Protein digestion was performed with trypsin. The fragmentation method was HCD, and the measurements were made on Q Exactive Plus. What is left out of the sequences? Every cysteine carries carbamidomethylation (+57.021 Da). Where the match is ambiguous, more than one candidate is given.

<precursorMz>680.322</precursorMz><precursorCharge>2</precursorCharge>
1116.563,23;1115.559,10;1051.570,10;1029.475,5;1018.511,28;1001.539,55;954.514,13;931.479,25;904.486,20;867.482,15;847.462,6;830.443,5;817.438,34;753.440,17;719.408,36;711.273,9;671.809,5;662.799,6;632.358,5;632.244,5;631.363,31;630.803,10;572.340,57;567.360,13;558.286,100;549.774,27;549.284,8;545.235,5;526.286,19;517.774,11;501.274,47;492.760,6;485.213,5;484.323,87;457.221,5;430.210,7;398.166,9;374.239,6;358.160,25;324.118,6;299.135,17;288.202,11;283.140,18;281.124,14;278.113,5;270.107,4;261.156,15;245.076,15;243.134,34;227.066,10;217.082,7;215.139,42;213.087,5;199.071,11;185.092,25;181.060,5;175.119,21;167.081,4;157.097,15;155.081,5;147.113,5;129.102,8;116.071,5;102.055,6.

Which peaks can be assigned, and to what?
* 175.119 = y1
* 288.202 = y2
* 484.323 = y4
* 631.363 = y5
* 817.438 = y6
* 931.479 = y7
* 1018.511 = y8
* 1115.559 = y9
* 558.286 = y9^2
* 245.076 = b2
* 567.360 = y5-64
* 753.440 = y6-64
* 867.482 = y7-64
* 954.514 = y8-64
* 1051.570 = y9-64
* 526.286 = y9-64^2
* 549.284 = y9-18^2
* 549.774 = y9-17^2
* 227.066 = b2-18
* 324.118 = b3-18
* 711.273 = b6-18
* 102.055 = a1
* 217.082 = a2
* 671.809 = parent-17^2
* 281.124 = internal-PSN-18
* 299.135 = internal-PSN
* 485.213 = internal-PSNW
* 632.244 = internal-PSNWM(ox)

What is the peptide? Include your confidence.
EDPSNWM(ox)PVLR [very strong]
Likely also present: IEDPGQFPTLGGK, 2+, precursor 679.85. Ions: y1 147.113, b2 243.134, y3 261.156, b3 358.160, y4 374.239, y6 572.340, y7 719.408, y8 847.462, y9 904.486, y10 1001.539, y11 1116.563